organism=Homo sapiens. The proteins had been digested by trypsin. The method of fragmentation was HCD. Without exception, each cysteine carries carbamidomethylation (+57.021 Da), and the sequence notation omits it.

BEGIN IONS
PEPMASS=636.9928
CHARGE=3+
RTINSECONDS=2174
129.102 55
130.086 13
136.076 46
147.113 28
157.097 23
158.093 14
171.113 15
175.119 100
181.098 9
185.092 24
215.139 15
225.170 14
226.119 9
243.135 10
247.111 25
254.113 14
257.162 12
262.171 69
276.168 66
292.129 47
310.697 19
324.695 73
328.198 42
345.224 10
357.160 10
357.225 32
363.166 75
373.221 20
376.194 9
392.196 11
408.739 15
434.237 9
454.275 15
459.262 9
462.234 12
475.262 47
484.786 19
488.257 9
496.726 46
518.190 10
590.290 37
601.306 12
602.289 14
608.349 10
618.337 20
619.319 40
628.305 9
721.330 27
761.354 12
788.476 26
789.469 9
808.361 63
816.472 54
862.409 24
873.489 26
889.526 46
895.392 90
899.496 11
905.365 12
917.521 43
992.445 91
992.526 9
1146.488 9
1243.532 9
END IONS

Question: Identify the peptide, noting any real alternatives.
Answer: LSRPPPPATPSSMDVNSR
Reliability: firm, 99%

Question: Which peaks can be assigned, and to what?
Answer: y_1 = 175.12, y_3 = 376.19, y_4 = 475.26, y_5 = 590.29, y_6 = 721.33, y_7 = 808.36, y_8 = 895.39, y_9 = 992.45, y_9^2 = 496.73, b_3 = 357.23, b_4 = 454.28, b_5^2 = 276.17, b_6^2 = 324.70, b_7^2 = 373.22, b_8 = 816.47, b_8^2 = 408.74, b_9 = 917.52, b_9^2 = 459.26, y_1-17 = 158.09, a_8 = 788.48, a_9 = 889.53, int PS-28 = 157.10, int PS = 185.09, int PSSMD = 518.19

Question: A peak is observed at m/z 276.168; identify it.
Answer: m/z 276.168 is b_5^2: the first 5 residues (LSRPP), charge 2+.

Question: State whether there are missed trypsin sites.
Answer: Missed cleavages: none.

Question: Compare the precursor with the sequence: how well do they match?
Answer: With a calculated m/z of 636.9914, the error comes to +2.2 ppm.